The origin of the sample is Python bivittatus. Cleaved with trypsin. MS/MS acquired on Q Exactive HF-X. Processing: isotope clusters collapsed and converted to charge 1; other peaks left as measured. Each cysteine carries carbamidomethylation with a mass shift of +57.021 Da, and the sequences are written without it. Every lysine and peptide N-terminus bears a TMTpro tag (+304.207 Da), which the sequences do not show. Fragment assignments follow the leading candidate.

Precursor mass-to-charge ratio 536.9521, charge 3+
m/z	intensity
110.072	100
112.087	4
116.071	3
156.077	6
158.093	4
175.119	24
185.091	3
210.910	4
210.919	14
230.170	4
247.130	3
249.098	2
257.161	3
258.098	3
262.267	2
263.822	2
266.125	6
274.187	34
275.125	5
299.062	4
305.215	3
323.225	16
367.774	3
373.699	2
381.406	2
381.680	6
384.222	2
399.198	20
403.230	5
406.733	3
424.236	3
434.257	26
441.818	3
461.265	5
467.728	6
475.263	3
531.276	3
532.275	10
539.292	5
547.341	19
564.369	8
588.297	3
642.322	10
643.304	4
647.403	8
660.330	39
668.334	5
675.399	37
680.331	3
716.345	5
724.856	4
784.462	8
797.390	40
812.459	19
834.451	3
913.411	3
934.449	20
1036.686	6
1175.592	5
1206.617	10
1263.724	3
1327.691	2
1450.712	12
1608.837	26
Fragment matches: {"y(1)": 175.119, "y(2)": 274.187, "y(3)": 403.230, "y(4)": 532.275, "y(5)": 660.330, "y(6)": 797.390, "y(6)++": 399.198, "y(7)": 934.449, "y(7)++": 467.728, "y(9)": 1175.592, "y(9)++": 588.297, "b(1)": 434.257, "b(2)": 547.341, "b(3)": 675.399, "b(4)": 812.459, "b(4)++": 406.733, "b(5)++": 475.263, "b(6)++": 539.292, "b(7)": 1206.617, "b(8)++": 668.334, "y(1)-NH3": 158.093, "y(2)-NH3": 257.161, "y(5)-H2O": 642.322, "y(5)-NH3": 643.304, "a(3)": 647.403, "a(4)": 784.462, "prec-NH3+++": 531.276, "prec": 1608.837, "internal-HH-CO": 247.130, "internal-QH": 266.125, "internal-HH": 275.125, "H immonium": 110.072, "R-NH3 immonium": 112.087, "whole tag": 305.215}
Assignment: ELQHHQEEVR
Confidence: confident, 99%
Could also be: none close
Modified residues: only the fixed ones | Monoisotopic mass: 1607.8341 Da | Precursor error: +0.3 ppm | Protein match: Golgin subfamily B member 1 isoform X1 (GOLGB1, A0A9F5IZS5) | Position in protein: 2137-2146 | Order taken from the database: none